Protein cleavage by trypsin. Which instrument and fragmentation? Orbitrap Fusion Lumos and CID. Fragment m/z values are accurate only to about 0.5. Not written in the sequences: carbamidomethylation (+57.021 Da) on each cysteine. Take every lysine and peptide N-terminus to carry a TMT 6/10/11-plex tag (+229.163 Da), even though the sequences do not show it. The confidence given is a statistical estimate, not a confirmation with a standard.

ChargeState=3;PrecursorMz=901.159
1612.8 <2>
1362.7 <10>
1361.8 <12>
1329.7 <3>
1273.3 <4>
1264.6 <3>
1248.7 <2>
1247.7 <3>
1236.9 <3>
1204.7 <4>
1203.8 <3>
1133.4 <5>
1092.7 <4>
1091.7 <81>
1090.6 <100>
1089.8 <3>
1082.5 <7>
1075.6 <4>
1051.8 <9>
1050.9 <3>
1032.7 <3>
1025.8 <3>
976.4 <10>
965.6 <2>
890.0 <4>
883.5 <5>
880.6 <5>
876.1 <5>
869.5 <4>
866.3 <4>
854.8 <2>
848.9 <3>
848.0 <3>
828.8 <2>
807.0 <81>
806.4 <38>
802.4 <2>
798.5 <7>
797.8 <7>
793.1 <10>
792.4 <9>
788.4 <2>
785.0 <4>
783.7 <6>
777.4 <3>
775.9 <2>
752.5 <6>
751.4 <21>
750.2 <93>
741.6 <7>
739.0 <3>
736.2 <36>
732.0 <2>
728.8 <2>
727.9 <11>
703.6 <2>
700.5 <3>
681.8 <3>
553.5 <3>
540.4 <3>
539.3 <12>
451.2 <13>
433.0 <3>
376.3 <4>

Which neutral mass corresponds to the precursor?
The value is 2700.455 Da, the product of (m/z − 1.00728) and 3.

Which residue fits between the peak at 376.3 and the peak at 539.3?
Gap 163.0: tyrosine (Y), residue mass 163.1.

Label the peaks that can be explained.
376.3 is y1+, 539.3 is y2+, 751.4 is y4+, 880.6 is y5+, 1090.6 is y7+, 1203.8 is y8+, 727.9 is y10++, 553.5 is b3+, 700.5 is b4+, 1032.7 is b8+, 1247.7 is b10+, 1361.8 is b11+, 750.2 is b12++, 806.4 is b13++, 976.4 is b16++, 792.4 is y11++ or y19+++, 540.4 is y2+ isotope, 752.5 is y4+ isotope, 1091.7 is y7+ isotope, 1248.7 is b10+ isotope, 1362.7 is b11+ isotope

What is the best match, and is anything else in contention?
PLLFSSASSQNHIPIEPDYK [0.99]

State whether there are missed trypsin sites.
Missed cleavages: none.

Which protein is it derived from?
Histone-lysine N-methyltransferase, H3 lysine-36 specific (NSD1, Q96L73), residues 887 to 906.